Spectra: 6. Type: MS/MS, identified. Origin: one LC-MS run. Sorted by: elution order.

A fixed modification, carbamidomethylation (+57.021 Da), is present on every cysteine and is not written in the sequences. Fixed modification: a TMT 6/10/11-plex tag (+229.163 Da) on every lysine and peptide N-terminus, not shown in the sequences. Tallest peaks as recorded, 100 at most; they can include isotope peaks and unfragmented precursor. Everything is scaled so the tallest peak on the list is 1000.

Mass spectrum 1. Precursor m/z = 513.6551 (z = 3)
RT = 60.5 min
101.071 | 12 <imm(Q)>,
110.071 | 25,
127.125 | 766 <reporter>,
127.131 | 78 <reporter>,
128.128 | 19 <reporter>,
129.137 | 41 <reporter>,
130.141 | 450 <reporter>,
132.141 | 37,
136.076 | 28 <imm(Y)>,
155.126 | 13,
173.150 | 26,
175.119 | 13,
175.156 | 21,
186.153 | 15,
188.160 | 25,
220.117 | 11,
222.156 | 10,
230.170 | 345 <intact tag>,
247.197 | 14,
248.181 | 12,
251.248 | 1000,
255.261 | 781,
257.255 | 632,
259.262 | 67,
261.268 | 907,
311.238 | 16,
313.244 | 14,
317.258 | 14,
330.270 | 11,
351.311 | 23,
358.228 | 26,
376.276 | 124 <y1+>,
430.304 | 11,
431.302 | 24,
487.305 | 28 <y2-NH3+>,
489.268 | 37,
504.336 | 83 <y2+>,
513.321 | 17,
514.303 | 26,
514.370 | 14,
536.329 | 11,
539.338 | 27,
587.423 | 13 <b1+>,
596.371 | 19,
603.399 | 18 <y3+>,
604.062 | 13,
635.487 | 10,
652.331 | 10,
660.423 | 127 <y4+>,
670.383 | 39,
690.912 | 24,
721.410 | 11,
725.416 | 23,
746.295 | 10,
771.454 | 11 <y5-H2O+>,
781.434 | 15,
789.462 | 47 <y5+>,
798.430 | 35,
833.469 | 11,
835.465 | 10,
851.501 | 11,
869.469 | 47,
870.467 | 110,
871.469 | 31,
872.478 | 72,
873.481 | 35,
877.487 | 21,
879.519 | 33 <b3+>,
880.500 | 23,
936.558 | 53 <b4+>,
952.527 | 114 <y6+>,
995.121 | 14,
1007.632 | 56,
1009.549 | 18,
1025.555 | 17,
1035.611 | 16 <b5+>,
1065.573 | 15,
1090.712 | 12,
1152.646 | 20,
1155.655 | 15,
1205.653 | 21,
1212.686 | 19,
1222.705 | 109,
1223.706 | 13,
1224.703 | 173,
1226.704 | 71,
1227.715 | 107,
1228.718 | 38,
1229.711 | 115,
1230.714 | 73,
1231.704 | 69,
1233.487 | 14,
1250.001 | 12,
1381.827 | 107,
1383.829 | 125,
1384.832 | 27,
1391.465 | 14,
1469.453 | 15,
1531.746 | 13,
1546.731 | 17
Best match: KYEGVQK
Match probability: 90%
Not ruled out: none close
Modifications: only the fixed ones | Elemental formula: C62[13C]12H122N13[15N]3O18 | Monoisotopic mass: 1537.9437 Da | Mass error: -0.1 ppm | Explained intensity: 29% | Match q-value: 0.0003 | Observed mass: 1537.943 Da

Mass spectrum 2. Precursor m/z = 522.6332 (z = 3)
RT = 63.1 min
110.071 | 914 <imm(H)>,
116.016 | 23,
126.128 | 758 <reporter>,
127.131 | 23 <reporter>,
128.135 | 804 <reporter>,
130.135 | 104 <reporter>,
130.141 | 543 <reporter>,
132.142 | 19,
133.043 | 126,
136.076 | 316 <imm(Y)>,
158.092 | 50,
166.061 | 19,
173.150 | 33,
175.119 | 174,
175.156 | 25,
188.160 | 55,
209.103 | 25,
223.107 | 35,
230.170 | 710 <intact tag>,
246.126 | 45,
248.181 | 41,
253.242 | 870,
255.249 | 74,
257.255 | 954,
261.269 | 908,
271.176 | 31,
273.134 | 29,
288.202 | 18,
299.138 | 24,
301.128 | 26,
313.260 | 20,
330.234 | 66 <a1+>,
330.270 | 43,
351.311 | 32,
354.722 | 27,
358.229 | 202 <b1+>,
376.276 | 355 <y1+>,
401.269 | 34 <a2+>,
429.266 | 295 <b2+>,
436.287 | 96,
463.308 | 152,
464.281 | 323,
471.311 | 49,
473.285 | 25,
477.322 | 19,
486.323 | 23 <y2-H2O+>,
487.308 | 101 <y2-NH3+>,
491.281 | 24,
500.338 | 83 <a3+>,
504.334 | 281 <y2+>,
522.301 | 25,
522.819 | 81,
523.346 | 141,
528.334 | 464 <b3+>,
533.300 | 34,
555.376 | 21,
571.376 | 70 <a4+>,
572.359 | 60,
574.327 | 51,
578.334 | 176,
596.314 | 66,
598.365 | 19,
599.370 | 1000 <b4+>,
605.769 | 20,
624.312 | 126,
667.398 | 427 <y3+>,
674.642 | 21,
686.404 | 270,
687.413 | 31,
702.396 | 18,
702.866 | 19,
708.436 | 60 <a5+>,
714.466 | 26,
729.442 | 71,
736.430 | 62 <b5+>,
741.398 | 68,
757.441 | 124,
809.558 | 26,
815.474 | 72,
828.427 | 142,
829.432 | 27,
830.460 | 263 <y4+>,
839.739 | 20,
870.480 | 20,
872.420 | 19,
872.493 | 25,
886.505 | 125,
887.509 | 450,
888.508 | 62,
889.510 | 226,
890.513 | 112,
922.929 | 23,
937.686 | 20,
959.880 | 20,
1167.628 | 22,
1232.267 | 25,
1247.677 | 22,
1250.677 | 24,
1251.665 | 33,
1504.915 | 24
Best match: QAVAHYYQK
Match probability: 99%
Not ruled out: none close
Modifications: only the fixed ones | Elemental formula: C67[13C]8H114N16[15N]2O18 | Monoisotopic mass: 1564.8768 Da | Mass error: +0.6 ppm | Explained intensity: 52% | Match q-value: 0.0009 | Observed mass: 1564.878 Da

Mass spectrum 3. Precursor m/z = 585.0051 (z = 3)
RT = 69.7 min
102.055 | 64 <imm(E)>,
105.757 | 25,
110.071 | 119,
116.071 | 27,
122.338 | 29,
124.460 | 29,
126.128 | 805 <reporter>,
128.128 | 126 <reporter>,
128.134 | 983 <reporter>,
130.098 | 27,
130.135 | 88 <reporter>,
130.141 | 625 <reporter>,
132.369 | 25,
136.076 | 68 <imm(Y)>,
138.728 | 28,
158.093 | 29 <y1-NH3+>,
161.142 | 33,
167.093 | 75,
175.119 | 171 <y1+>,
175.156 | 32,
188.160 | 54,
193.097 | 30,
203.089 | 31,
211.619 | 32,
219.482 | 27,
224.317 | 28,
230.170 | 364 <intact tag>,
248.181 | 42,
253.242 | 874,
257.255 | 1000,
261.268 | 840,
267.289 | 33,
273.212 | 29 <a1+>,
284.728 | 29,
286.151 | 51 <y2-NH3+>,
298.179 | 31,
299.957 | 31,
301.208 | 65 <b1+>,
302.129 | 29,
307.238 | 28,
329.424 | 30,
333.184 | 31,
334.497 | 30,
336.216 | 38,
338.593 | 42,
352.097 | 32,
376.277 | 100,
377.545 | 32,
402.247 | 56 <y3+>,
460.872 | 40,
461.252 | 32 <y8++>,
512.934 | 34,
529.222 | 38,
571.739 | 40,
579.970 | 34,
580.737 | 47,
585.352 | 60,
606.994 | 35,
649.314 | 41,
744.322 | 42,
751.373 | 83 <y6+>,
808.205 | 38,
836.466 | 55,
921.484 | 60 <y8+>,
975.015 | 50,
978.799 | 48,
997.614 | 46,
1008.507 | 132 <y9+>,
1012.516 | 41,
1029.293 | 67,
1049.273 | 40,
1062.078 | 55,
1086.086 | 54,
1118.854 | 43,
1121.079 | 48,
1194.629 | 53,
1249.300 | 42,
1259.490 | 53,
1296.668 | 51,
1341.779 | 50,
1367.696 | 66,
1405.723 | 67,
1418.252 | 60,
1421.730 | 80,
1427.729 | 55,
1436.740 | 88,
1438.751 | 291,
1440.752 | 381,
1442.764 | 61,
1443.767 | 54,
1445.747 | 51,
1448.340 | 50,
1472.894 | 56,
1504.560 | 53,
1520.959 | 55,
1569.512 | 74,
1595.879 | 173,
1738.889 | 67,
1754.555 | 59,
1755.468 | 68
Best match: ASKSGLGYEVQR
Match probability: 90%
Not ruled out: none close
Modifications: only the fixed ones | Elemental formula: C71[13C]8H131N19[15N]2O23 | Monoisotopic mass: 1751.9936 Da | Mass error: -0.1 ppm | Explained intensity: 35% | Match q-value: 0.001 | Observed mass: 1751.993 Da

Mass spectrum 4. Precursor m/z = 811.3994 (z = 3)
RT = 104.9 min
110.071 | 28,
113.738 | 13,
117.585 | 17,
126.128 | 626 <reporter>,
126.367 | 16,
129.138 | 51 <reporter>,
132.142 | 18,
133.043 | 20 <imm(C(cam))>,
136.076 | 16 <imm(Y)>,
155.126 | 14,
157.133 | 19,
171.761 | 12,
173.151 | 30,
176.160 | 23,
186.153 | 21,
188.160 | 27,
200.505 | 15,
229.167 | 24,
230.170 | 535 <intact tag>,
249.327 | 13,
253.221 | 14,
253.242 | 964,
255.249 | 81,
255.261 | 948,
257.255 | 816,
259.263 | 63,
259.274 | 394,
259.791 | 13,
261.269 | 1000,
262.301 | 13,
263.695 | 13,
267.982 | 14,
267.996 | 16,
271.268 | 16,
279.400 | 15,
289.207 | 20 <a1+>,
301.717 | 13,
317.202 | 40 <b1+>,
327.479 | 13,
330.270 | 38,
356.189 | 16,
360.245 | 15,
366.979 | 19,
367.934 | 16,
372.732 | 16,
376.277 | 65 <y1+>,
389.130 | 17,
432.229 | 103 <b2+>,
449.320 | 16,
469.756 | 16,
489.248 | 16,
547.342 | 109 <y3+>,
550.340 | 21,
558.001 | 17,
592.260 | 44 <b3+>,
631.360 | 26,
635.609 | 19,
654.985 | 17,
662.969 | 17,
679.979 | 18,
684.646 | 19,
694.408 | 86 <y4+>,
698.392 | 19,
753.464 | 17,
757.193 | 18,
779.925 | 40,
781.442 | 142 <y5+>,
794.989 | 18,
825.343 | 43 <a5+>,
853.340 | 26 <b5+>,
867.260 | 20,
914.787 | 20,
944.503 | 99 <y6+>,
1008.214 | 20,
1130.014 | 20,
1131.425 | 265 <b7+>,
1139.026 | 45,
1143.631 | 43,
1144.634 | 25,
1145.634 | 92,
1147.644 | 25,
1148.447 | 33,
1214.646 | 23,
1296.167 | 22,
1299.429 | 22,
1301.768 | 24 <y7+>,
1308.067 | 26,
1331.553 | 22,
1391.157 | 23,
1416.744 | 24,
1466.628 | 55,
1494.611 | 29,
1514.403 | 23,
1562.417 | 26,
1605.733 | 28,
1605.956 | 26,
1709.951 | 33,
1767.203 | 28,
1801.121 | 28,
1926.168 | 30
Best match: SDCTCYDKYSFGNK
Match probability: 90%
Not ruled out: none close
Modifications: only the fixed ones | Elemental formula: C97[13C]12H165N22[15N]3O33S2 | Monoisotopic mass: 2431.1757 Da | Mass error: +0.3 ppm | Explained intensity: 28% | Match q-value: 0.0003 | Observed mass: 2431.176 Da

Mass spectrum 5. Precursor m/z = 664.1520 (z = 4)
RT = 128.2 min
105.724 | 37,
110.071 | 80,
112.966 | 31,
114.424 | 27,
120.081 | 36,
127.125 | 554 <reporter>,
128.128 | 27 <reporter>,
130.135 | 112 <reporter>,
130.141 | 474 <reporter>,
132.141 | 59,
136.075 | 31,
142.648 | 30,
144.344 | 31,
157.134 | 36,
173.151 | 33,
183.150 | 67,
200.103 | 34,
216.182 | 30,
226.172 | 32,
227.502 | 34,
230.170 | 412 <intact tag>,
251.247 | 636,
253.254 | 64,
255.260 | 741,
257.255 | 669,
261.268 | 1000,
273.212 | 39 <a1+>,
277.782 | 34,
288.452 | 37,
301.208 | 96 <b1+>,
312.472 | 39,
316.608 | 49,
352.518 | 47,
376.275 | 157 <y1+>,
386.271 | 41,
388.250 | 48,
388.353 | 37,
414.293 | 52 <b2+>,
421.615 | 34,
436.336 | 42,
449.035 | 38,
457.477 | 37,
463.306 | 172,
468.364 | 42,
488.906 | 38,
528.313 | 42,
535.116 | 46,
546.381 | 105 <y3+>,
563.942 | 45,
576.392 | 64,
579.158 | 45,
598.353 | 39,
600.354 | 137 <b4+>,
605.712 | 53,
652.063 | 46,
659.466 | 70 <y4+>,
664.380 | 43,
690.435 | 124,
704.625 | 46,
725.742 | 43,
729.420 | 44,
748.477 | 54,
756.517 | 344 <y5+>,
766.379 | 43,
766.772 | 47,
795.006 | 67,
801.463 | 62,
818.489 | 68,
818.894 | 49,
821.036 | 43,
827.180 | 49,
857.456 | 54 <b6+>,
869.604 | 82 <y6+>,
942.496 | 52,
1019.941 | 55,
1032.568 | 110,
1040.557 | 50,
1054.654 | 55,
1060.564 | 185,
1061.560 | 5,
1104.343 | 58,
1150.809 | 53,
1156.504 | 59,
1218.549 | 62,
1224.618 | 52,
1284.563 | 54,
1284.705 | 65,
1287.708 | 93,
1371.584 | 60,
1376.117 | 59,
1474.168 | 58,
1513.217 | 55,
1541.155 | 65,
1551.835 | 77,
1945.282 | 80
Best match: AIADQEIKDGERLPLAVK
Match probability: 90%
Not ruled out: none close
Modifications: only the fixed ones | Elemental formula: C110[13C]12H208N27[15N]3O34 | Monoisotopic mass: 2652.5783 Da | Mass error: +0.2 ppm | Explained intensity: 28% | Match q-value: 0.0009 | Observed mass: 2652.579 Da

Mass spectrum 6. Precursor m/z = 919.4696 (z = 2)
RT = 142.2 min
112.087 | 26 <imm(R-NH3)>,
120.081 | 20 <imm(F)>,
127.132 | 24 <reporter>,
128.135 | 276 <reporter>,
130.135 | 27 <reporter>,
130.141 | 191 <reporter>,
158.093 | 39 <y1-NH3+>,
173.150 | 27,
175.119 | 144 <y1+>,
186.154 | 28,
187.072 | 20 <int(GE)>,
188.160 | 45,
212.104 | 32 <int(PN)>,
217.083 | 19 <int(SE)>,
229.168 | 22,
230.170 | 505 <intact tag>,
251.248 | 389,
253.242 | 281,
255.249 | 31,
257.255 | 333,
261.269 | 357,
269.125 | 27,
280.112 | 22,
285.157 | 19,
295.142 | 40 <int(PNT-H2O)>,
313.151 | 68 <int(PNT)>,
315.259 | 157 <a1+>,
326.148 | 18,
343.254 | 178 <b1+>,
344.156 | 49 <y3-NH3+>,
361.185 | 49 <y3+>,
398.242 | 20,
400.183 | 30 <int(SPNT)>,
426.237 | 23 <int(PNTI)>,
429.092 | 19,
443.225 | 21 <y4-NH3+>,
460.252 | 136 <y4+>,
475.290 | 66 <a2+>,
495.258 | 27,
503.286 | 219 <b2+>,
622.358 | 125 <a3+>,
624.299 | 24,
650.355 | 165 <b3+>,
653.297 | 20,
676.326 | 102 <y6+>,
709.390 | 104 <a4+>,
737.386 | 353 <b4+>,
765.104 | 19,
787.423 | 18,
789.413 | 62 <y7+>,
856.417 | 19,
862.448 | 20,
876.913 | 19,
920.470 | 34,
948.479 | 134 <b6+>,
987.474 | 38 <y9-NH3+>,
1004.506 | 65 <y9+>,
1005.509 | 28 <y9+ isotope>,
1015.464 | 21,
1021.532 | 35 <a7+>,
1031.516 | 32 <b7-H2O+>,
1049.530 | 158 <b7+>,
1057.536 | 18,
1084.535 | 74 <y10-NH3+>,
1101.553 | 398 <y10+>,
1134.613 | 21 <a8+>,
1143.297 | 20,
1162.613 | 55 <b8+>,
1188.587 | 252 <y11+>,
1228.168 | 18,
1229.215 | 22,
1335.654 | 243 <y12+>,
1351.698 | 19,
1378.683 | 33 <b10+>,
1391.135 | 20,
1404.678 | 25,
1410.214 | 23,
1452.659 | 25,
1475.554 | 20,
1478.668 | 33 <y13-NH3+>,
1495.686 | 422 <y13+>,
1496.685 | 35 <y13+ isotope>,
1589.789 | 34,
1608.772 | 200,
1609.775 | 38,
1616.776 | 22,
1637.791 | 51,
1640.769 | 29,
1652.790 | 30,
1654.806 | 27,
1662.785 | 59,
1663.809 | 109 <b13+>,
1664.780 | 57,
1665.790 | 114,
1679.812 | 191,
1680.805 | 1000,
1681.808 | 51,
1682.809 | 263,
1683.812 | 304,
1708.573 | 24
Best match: LCFSPNTISEVGER
Match probability: 99%
Not ruled out: none close
Modifications: only the fixed ones | Elemental formula: C76[13C]4H129N20[15N]O26S | Monoisotopic mass: 1836.9243 Da | Mass error: +0.2 ppm | Explained intensity: 54% | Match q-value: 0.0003 | Observed mass: 1836.925 Da

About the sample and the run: Sample source (organism): Mytilus galloprovincialis. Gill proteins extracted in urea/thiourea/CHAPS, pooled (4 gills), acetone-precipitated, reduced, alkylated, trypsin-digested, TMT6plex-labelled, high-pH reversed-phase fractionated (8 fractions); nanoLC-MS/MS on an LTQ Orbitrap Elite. Sample details: run type: fraction series; material: gills; mixed conditions: control, solvent control (acetone) and TDCPP 10 µg/L at 7 and 28 days; extract: high pH reversed-phase peptide fraction; fraction: fraction 5. Proteins were cut into peptides with trypsin. Data were collected on LTQ Orbitrap Elite.